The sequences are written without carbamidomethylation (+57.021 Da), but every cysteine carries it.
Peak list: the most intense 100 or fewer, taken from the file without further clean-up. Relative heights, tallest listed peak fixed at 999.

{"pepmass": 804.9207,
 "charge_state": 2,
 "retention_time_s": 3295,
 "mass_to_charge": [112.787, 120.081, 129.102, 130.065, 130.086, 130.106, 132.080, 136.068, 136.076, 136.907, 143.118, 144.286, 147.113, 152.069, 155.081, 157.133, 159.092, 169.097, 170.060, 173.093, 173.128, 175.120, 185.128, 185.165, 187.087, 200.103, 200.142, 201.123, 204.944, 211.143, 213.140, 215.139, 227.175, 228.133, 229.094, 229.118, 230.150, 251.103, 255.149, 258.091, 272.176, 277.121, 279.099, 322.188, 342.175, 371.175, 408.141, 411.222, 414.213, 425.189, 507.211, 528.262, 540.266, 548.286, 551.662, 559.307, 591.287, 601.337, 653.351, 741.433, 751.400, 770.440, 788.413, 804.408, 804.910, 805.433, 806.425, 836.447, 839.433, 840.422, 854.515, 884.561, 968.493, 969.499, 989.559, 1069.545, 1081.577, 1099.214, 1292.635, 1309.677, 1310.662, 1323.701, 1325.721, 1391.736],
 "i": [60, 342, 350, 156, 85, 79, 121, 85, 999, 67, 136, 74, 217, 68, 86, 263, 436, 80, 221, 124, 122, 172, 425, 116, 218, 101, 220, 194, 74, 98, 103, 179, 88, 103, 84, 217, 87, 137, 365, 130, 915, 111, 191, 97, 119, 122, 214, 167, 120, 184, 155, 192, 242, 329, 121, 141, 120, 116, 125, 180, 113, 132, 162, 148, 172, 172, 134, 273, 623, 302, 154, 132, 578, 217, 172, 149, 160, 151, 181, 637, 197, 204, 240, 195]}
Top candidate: WINNLESVIETYK
Posterior probability: 99%
Precursor error: +4.5 ppm
Measured neutral mass: 1607.827 Da
Order taken from the database: W1-I2, E6-V8, T11-Y12
Explained peaks:
147.113 → y1
411.222 → y3
540.266 → y4
653.351 → y5
968.493 → y8
1081.577 → y9
1309.677 → y11
414.213 → b3
528.262 → b4
129.102 → y1-H2O
130.086 → y1-NH3
1292.635 → y11-NH3
272.176 → a2
342.175 → internal INN
136.076 → immonium Y
159.092 → immonium W
130.106 → y1-H2O M+1
969.499 → y8 M+1

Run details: The study's record names Anaerostipes caccae and Pseudoramibacter alactolyticus. Experimental condition: material: cells; time: mid-exponential phase. The peptides result from digestion with trypsin. Recorded with HCD fragmentation (instrument: Q Exactive).